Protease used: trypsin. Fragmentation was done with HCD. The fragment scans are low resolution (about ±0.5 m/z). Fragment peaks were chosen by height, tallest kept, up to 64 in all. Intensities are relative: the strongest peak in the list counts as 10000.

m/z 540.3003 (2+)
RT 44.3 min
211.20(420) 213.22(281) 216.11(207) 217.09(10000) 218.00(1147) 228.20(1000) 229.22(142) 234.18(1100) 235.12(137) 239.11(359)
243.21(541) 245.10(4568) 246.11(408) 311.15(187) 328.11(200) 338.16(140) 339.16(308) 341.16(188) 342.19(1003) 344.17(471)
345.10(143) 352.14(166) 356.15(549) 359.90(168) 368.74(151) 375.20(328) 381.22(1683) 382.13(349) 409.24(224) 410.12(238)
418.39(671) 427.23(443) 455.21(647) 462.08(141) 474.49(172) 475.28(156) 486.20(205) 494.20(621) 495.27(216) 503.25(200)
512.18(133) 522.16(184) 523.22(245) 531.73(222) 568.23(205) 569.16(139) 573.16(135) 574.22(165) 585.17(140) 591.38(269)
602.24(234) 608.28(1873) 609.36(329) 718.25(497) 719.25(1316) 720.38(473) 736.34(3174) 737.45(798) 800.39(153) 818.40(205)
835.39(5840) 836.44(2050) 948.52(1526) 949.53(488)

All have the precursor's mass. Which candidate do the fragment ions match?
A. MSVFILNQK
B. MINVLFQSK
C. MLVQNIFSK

MLVQNIFSK, choice C. Matched ions (b and y): 3 for A, 7 for B and 12 for C.

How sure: almost certain, 99%
Fragment matches:
* 234.18 = y2
* 381.22 = y3
* 494.20 = y4
* 608.28 = y5
* 736.34 = y6
* 835.39 = y7
* 418.39 = y7 2+
* 948.52 = y8
* 245.10 = b2
* 344.17 = b3
* 216.11 = y2-H2O
* 591.38 = y5-NH3
* 719.25 = y6-NH3
* 455.21 = b4-NH3
* 568.23 = b5-H2O
* 217.09 = a2
* 382.13 = y3 isotope
* 495.27 = y4 isotope
* 609.36 = y5 isotope
* 720.38 = y6-NH3 isotope
* 737.45 = y6 isotope
* 836.44 = y7 isotope
* 949.53 = y8 isotope